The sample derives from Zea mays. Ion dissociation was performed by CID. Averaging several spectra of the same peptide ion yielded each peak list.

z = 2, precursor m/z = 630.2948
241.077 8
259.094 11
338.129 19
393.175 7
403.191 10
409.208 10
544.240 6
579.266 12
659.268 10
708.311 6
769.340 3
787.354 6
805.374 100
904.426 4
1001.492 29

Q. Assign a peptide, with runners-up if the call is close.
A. EEPVPESVMDK - 99%

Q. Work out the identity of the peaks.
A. 241.077 is b(2)-H2O; 259.094 is b(2); 338.129 is b(3)-H2O; 393.175 is y(3); 403.191 is y(7)(2+); 544.240 is internal-PESVM; 579.266 is y(5); 659.268 is internal-PESVMD; 708.311 is y(6); 787.354 is y(7)-H2O; 805.374 is y(7); 904.426 is y(8); 1001.492 is y(9)

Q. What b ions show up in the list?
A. b2.

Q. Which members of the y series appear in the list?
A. y3, y5, y6, y7, y8 and y9.

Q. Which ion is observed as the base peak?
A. The peak at m/z 805.374 comes from y(7), that is, the last 7 residues (PESVMDK), charge 1+.

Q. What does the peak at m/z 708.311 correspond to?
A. The ion y(6) gives the peak at m/z 708.311; it corresponds to the last 6 residues (ESVMDK), charge 1+.